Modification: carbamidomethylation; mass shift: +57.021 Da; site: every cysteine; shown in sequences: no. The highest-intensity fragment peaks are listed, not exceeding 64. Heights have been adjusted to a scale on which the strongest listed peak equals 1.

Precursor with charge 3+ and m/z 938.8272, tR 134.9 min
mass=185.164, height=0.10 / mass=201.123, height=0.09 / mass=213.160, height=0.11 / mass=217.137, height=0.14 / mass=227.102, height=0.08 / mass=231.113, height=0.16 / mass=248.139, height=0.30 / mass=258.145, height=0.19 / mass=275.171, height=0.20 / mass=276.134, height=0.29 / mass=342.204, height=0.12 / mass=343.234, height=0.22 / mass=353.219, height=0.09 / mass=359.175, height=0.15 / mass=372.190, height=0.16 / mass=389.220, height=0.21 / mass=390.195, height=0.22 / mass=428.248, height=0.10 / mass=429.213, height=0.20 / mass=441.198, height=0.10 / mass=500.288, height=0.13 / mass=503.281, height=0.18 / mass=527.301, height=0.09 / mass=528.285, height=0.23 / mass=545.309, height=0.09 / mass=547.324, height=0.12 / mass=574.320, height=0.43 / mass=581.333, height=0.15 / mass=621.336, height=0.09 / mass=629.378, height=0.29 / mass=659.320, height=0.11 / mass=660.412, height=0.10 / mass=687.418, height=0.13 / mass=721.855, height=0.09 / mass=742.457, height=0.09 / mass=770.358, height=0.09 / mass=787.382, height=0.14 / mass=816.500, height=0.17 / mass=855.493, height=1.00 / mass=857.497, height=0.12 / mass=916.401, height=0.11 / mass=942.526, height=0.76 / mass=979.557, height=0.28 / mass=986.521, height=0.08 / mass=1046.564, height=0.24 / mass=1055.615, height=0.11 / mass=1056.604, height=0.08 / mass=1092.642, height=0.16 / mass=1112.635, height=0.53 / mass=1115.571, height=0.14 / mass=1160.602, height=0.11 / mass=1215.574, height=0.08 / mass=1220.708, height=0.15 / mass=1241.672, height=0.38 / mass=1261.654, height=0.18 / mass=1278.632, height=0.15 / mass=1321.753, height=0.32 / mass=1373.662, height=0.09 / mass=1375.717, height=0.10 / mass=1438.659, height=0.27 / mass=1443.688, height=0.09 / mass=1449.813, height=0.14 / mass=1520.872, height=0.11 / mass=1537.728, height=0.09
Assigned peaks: [(855.493, "y8"), (942.526, "y9"), (1112.635, "y11"), (574.320, "y5"), (1241.672, "y12"), (248.139, "a2"), (276.134, "b2"), (528.285, "b5-NH3"), (390.195, "y3"), (389.220, "b3"), (429.213, "b4-NH3"), (275.171, "y2"), (258.145, "y2-NH3"), (1261.654, "b24-H2O 2+"), (503.281, "y4"), (372.190, "b3-NH3"), (581.333, "int(PAIAID)"), (787.382, "b7-H2O"), (1055.615, "y10"), (659.320, "b6-NH3"), (441.198, "int(PEVD)"), (428.248, "y8 2+"), (201.123, "int(SI)"), (545.309, "b5"), (527.301, "b5-H2O"), (353.219, "int(PAIA)"), (721.855, "b13-H2O 2+"), (1443.688, "b13-NH3"), (621.336, "y12 2+"), (1373.662, "b12"), (227.102, "int(PE)")]
Sequences that fit:
1) QFLGVMEKPEVDSIEGLSPAIAIDQK (confident, 99%)
PTMs: none | Chemical formula: C125H204N30O41S | Matched intensity: 59% | Bonds covered: 13 of 25 | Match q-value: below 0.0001 | Protein match: UvrABC system protein A (uvrA, O66911) | Protein's organism: Aquifex aeolicus | Order not fixed by the main ion series: Q1-F2, G4-V5, M6-D12, S13-I14, P19-I21, Q25-K26

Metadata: The sample derives from Aquifex aeolicus. Conditions of this sample: strain: VF5; material: cells; medium: SME mineral medium with thiosulfate under H2/CO2; time: late exponential phase; extract: total protein extract (5% SDS), S-Trap digestion. Proteins were subjected to digestion with trypsin. Note that the data were acquired on Q Exactive with HCD fragmentation.